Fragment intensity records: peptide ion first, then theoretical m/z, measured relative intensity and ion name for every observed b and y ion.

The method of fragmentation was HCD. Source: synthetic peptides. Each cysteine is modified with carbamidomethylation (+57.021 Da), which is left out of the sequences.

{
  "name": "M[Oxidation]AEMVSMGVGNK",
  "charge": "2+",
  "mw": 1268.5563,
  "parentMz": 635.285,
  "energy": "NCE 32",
  "moz": [147.113, 219.080, 261.156, 318.177, 348.122, 417.246, 474.267, 479.163, 578.231, 605.308, 692.340, 791.408, 922.448, 1009.415, 1051.491, 1122.528],
  "ab": [279, 999, 118, 503, 872, 129, 389, 191, 37, 246, 986, 549, 569, 73, 415, 147],
  "assignment": ["y1", "b2", "y2", "y3", "b3", "y4", "y5", "b4", "b5", "y6", "y7", "y8", "y9", "b10", "y10", "y11"]
}

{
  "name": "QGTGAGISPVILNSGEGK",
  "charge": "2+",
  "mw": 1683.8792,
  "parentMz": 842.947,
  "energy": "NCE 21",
  "moz": [147.113, 204.134, 287.135, 390.198, 415.194, 585.299, 591.273, 672.331, 704.357, 817.441, 1013.563, 1100.595, 1270.700],
  "ab": [57, 97, 170, 77, 144, 244, 246, 176, 333, 175, 587, 999, 368],
  "assignment": ["y1", "y2", "b3", "y4", "b5", "b7", "y6", "b8", "y7", "y8", "y10", "y11", "y13"]
}

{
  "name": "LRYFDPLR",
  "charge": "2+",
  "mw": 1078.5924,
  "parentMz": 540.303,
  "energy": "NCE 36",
  "moz": [175.119, 270.192, 288.203, 348.179, 385.256, 396.706, 433.256, 483.761, 500.283, 580.324, 647.351, 695.351, 792.404, 810.414, 905.488],
  "ab": [306, 55, 9, 14, 999, 10, 15, 10, 18, 30, 33, 933, 35, 106, 32],
  "assignment": ["y1", "b2", "y2", "b5^2", "y3", "b6^2", "b3", "y7^2", "y4", "b4", "y5", "b5", "b6", "y6", "b7"]
}

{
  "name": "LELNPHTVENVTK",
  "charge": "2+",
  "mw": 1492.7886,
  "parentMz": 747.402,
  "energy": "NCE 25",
  "moz": [147.113, 243.134, 248.160, 356.218, 461.272, 464.248, 470.261, 512.775, 567.314, 569.796, 590.314, 626.338, 689.383, 690.859, 790.430, 805.420, 904.489, 927.489, 1024.542, 1033.531, 1138.585, 1246.643, 1251.669, 1347.690],
  "ab": [118, 320, 162, 106, 71, 100, 272, 257, 57, 210, 104, 548, 82, 53, 136, 62, 67, 105, 999, 126, 123, 77, 79, 58],
  "assignment": ["y1", "b2", "y2", "b3", "y4", "y8^2", "b4", "y9^2", "b5", "y10^2", "y5", "y11^2", "y6", "y12^2", "y7", "b7", "b8", "y8", "y9", "b9", "y10", "b11", "y11", "b12"]
}

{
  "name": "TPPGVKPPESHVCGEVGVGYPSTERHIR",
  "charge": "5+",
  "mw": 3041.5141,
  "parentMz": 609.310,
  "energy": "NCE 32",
  "moz": [175.119, 199.108, 288.203, 291.185, 332.518, 425.262, 449.746, 452.250, 481.906, 498.273, 524.921, 564.296, 579.804, 608.315, 609.973, 613.830, 639.320, 657.849, 685.006, 686.360, 693.845, 714.017, 722.356, 735.894, 786.877, 789.382, 800.416, 821.733, 828.926, 836.412, 864.431, 864.922, 908.942, 942.967, 958.476],
  "ab": [145, 222, 18, 29, 72, 31, 51, 45, 49, 617, 26, 32, 113, 999, 72, 27, 18, 165, 20, 686, 20, 38, 55, 155, 194, 76, 26, 352, 116, 37, 50, 115, 134, 21, 42],
  "assignment": ["y1", "b2", "y2", "y4^2", "y8^3", "y3", "y7^2", "b5", "b14^3", "y8^2", "b15^3", "b11^2", "y9^2", "y10^2", "b18^3", "b12^2", "y17^3", "y11^2", "y18^3", "y12^2", "b13^2", "y19^3", "b14^2", "y13^2", "b15^2", "y21^3", "y14^2", "y22^3", "y15^2", "b16^2", "y23^3", "b17^2", "y16^2", "b19^2", "y17^2"]
}

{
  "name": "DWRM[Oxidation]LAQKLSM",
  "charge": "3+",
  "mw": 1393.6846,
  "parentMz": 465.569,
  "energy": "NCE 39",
  "moz": [150.058, 229.611, 237.090, 302.114, 303.129, 350.174, 395.189, 458.215, 459.219, 478.269, 547.296, 605.250, 677.365, 718.334, 789.371, 917.430],
  "ab": [999, 130, 339, 100, 284, 31, 26, 547, 108, 185, 35, 391, 84, 192, 96, 100],
  "assignment": ["y1", "b3^2", "y2", "b2", "b4^2", "y3", "b6^2", "b3", "b7^2", "y4", "y9^2", "b4", "y6", "b5", "b6", "b7"]
}

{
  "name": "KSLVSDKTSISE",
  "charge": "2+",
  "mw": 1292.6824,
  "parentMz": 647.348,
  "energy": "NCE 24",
  "moz": [148.060, 216.134, 235.092, 329.218, 348.177, 428.287, 435.209, 473.764, 515.319, 530.306, 536.256, 573.822, 630.346, 664.351, 758.441, 779.378, 859.488, 866.410, 946.520, 965.479, 1059.604, 1078.563, 1146.636, 1165.595],
  "ab": [152, 288, 999, 233, 120, 772, 64, 120, 123, 794, 79, 618, 305, 211, 128, 148, 83, 687, 155, 341, 372, 273, 40, 649],
  "assignment": ["y1", "b2", "y2", "b3", "y3", "b4", "y4", "b9^2", "b5", "b10^2", "y5", "b11^2", "b6", "y6", "b7", "y7", "b8", "y8", "b9", "y9", "b10", "y10", "b11", "y11"]
}

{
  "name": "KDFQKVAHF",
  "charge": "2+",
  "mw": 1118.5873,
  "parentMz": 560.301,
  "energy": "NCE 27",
  "moz": [166.086, 244.129, 303.145, 374.182, 438.740, 477.761, 496.253, 647.351, 729.404, 817.457, 876.473, 991.500],
  "ab": [165, 120, 198, 175, 88, 999, 205, 89, 174, 120, 253, 316],
  "assignment": ["y1", "b2", "y2", "y3", "y7^2", "b8^2", "y8^2", "b5", "y6", "b7", "y7", "y8"]
}

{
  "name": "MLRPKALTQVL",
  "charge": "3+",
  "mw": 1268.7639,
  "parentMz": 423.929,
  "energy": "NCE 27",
  "moz": [132.102, 231.170, 245.132, 401.233, 405.755, 456.278, 498.286, 520.308, 569.842, 697.418, 810.502],
  "ab": [999, 159, 74, 238, 63, 137, 78, 517, 310, 63, 138],
  "assignment": ["y1", "y2", "b2", "b3", "b7^2", "b8^2", "b4", "b9^2", "b10^2", "b6", "b7"]
}